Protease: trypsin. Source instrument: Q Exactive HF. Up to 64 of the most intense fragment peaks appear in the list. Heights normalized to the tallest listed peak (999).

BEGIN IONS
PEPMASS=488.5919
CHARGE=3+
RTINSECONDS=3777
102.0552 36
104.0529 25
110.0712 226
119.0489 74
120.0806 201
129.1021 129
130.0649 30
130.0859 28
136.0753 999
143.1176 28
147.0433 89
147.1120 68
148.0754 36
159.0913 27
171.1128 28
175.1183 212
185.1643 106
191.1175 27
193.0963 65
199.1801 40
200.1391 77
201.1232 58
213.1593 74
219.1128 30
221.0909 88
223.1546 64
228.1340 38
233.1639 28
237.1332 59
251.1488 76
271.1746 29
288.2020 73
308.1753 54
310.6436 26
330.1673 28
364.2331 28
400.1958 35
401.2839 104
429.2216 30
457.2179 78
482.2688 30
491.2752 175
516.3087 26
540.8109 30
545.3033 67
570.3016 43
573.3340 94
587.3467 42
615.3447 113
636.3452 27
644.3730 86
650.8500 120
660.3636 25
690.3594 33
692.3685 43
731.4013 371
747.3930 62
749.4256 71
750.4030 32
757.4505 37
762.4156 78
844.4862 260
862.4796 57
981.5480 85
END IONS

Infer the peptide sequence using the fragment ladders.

For precursor m/z 488.5919 and charge 3+: neutral mass 1462.754 Da.

Beginning at water plus a proton (19.018), read the y ions from the C-terminus:
y1 175.1183: +156.1005 = R
y2 288.2020: +113.0837 = L/I
y3 401.2839: +113.0819 = L/I
y4 516.3087: +115.0248 = D
y5 573.3340: +57.0253 = G
y6 644.3730: +71.0390 = A
y7 731.4013: +87.0283 = S
y8 844.4862: +113.0849 = L/I
y9 981.5480: +137.0618 = H
Final y -> MH+: 482.21 = a stretch of undetermined residues

Partial sequence: {482.21}HLSAGDLLR. L is written for L/I.

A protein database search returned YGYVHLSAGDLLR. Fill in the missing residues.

Gap 482.21 -> YGYV (482.217)
The whole peptide comes to 1462.757 Da, against 1462.754 measured.

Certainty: very high, 99%
Labelled peaks: 136.0753 [Imm-Y] | 731.4013 [y7] | 844.4862 [y8] | 110.0712 [Imm-H] | 175.1183 [y1] | 491.2752 [y9++] | 650.8500 [y12++] | 401.2839 [y3] | 573.3340 [y5] | 221.0909 [b2] | 644.3730 [y6] | 981.5480 [y9] | 457.2179 [internal GYVH] | 251.1488 [internal HL] | 288.2020 [y2] | 193.0963 [a2] | 223.1546 [internal HL-CO] | 237.1332 [internal VH] | 201.1232 [internal LS] | 400.1958 [internal YVH] | 482.2688 [y9-H2O++] | 540.8109 [y10++] | 271.1746 [y2-NH3] | 516.3087 [y4] | 310.6436 [b5++]